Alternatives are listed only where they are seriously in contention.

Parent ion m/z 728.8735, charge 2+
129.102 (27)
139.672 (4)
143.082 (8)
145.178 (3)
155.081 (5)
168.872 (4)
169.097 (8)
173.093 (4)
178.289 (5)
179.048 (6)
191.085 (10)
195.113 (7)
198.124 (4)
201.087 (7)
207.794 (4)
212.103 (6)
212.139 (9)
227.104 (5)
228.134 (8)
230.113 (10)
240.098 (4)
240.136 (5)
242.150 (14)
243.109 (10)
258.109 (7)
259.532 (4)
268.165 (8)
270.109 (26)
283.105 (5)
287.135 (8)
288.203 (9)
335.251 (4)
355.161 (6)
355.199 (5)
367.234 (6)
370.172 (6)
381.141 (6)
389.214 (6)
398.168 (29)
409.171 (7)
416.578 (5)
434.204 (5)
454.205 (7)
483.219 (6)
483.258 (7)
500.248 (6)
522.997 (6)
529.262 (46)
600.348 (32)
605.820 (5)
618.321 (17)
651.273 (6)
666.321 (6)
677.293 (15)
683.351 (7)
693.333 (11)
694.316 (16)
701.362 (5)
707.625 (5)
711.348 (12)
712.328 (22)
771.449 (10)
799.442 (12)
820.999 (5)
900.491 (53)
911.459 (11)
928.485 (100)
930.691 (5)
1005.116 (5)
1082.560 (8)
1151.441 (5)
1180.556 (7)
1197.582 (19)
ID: RKTVDQAEPGDQL - probable
PTMs: none | Calculated monoisotopic mass: 1455.7318 Da | Precursor mass error: +0.5 ppm | Explained intensity: 46% | Bonds covered: 5 of 12 | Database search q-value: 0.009 | Order not fixed by the main ion series: R1-D5, Q6-A7, P9-G10, Q12-L13
Fragment assignments:
y2-H2O+: 242.15
int. PGD: 270.11
int. AEPG: 355.16
int. PGDQ: 398.17
y5+: 529.26
b5+: 600.35
a7+: 771.45
b7+: 799.44
a8+: 900.49
b8-NH3+: 911.46
b8+: 928.49
b10+: 1082.56
b11-NH3+: 1180.56
b11+: 1197.58

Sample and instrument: Sample from Caenorhabditis elegans. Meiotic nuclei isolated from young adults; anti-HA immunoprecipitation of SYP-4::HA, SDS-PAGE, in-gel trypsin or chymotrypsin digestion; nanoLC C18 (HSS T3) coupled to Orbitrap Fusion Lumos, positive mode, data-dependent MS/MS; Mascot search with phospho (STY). Sample conditions: strain: syp-4::ha(ie29); gfp::cosa-1(meIs8); genotype: HA-tagged SYP-4, GFP-tagged COSA-1; material: meiotic nuclei from germline; time: young adult (48 hours after L1); medium: peptone-enriched nematode growth medium with E. coli OP50; treatment: bait: anti-HA antibody (SYP-4::HA); extract: anti-HA immunoprecipitation, in-gel digestion. Digest: chymotrypsin.